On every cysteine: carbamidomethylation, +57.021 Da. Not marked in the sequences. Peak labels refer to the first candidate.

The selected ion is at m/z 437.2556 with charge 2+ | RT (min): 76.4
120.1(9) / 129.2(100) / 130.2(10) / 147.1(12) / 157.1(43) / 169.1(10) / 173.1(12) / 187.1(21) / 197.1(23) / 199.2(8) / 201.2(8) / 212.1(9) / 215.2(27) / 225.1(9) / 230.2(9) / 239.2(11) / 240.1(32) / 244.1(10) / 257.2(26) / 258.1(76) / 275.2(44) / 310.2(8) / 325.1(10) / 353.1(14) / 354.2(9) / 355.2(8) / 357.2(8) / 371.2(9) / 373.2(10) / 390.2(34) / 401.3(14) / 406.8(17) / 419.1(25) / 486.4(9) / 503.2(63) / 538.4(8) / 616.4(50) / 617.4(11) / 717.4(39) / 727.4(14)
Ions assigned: 147.1 is y1 | 275.2 is y2 | 390.2 is y3 | 503.2 is y4 | 616.4 is y5 | 717.4 is y6 | 157.1 is b1 | 258.1 is b2 | 371.2 is b3 | 727.4 is b6 | 257.2 is y2-18 | 373.2 is y3-17 | 240.1 is b2-18 | 230.2 is a2 | 129.2 is a1 or y1-18 | 617.4 is y5 isotope
Candidates:
1. (carb)-LTLLDQK (confidence 80%)
Observed mass: 872.497 Da

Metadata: The sample under study is from Methylorubrum extorquens PA1. Sample conditions: strain: PA1; material: bacterial cells. The peptides result from digestion with trypsin. Precursors were fragmented using HCD; instrument: Orbitrap Fusion. Expect fragment mass errors of up to 0.5 m/z.